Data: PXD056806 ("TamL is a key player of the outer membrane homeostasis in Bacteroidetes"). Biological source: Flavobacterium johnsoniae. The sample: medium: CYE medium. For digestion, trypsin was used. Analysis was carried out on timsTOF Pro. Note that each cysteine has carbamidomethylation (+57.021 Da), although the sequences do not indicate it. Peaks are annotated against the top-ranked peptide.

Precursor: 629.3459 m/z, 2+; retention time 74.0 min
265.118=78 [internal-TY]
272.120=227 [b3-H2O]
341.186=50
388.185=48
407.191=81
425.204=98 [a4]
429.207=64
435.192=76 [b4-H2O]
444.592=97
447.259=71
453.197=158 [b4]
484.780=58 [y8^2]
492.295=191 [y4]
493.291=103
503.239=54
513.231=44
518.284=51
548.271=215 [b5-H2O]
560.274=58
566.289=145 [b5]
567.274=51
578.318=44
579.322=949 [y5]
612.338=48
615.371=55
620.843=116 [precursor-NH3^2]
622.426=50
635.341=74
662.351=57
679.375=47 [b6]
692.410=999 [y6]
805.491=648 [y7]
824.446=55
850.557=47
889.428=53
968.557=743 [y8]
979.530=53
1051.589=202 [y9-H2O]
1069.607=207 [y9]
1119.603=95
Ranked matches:
  TSTYLISGIFR, probability 99%
PTMs: none
Molecular formula: C58H92N14O17
Precursor error: +0.6 ppm
Share of listed intensity explained: 79%
Bonds covered: 6 of 10
Protein: 3-deoxy-D-manno-octulosonic acid transferase (Fjoh_1726, A5FJ66)
Location: 145-155
Taxon: Flavobacterium johnsoniae
Observed mass: 1256.677 Da